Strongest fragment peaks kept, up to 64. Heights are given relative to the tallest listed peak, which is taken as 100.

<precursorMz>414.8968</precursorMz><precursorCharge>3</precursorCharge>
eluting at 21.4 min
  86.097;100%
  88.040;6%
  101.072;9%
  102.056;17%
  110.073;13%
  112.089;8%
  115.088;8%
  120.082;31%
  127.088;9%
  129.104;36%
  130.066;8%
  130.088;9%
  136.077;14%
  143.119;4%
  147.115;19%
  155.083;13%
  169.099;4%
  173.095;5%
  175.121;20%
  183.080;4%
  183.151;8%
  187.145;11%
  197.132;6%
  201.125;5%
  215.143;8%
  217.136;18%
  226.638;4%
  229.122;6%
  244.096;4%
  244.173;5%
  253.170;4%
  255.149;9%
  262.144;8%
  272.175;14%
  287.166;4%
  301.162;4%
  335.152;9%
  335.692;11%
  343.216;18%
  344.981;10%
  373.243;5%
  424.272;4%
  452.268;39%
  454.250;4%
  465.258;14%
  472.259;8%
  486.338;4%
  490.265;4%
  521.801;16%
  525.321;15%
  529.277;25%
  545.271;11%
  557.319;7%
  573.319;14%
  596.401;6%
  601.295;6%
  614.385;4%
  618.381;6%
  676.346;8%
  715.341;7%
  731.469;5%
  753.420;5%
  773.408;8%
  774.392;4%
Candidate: EALRPFGEAPR
How sure: 0.99
Other possibilities: -
Mods: none
Chemical formula: C55H87N17O16
Calculated monoisotopic mass: 1241.6517 Da
Explained intensity: 50%
Bond coverage: 10 of 10
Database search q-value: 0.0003
Source protein: Glypican-1 (GPC1, P35052)
Residues: 197-207
Species: Homo sapiens
Observed mass: 1241.669 Da
Peptide ends: one end was not made by the enzyme
Identified fragments: 86.10 imm(L/I) | 452.27 b4-H2O | 120.08 imm(F) | 529.28 y5 | 175.12 y1 | 343.22 y3 | 102.06 a1 | 521.80 y9²⁺ | 272.18 y2 | 465.26 y8²⁺ | 255.15 y2-NH3 | 472.26 y4 | 773.41 y7 | 112.09 imm(R-NH3) | 676.35 y6 | 557.32 y10²⁺ | 753.42 b7-H2O | 173.10 a2 | 183.08 b2-H2O | 169.10 internal AP | 226.64 b4-H2O²⁺ | 454.25 y4-H2O

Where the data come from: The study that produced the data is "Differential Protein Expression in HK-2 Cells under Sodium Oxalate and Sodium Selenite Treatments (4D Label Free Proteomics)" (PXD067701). Biological source: Homo sapiens. Sample details: strain: HK-2; material: cells. Peptides were generated by digestion with trypsin. The instrument in this experiment was Q Exactive; ions were fragmented by HCD.